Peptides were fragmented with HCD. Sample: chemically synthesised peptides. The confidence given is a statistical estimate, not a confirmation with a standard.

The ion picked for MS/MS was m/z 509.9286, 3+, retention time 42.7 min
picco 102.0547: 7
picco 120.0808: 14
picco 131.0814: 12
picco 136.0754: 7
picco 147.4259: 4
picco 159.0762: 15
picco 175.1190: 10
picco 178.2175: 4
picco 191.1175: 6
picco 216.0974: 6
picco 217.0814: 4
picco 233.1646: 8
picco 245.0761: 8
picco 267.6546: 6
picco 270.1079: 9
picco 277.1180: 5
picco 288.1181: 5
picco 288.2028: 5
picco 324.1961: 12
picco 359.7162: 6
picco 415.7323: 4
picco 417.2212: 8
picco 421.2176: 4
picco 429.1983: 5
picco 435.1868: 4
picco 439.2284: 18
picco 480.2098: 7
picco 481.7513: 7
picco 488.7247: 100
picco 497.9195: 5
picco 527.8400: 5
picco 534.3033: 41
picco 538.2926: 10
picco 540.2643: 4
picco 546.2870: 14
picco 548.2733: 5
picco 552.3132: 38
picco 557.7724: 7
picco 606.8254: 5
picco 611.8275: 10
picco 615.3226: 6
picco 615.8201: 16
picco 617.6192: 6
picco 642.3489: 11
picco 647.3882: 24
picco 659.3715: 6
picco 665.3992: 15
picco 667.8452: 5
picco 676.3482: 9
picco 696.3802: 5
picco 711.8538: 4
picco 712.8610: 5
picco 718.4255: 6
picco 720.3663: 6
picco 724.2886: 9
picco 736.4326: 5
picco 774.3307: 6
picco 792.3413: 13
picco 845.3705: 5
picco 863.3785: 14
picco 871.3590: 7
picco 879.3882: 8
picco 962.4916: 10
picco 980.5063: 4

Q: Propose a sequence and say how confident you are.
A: ASEFLDEALLTYR - 99%

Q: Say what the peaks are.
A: 175.1190 [y1 +R], 439.2284 [y3 +TY], 552.3132 [y4 +L], 665.3992 [y5 +L], 736.4326 [y6 +A], 980.5063 [y8 +DE], 159.0762 [b2 +AS], 288.1181 [b3 +E], 435.1868 [b4 +F], 548.2733 [b5 +L], 792.3413 [b7 +DE], 863.3785 [b8 +A], 421.2176 [y3-H2O], 534.3033 [y4-H2O], 267.6546 [y4-H2O^2], 647.3882 [y5-H2O], 324.1961 [y5-H2O^2], 718.4255 [y6-H2O], 359.7162 [y6-H2O^2], 962.4916 [y8-H2O], 481.7513 [y8-H2O^2], 538.2926 [y9-H2O^2], 611.8275 [y10-H2O^2], 676.3482 [y11-H2O^2], 270.1079 [b3-H2O], 774.3307 [b7-H2O], 845.3705 [b8-H2O], 131.0814 [a2], 217.0814 [int. SE], 245.0761 [int. DE], 277.1180 [int. EF], 429.1983 [int. LDEA], 102.0547 [imm(E)], 120.0808 [imm(F)], 136.0754 [imm(Y)]

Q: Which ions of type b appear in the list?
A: b2, b3, b4, b5, b7 and b8.

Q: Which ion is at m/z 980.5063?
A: That's y8 at m/z 980.5063, in other words the last 8 residues (DEALLTYR), charge 1+.

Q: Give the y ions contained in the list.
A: y1, y3, y4, y5, y6 and y8.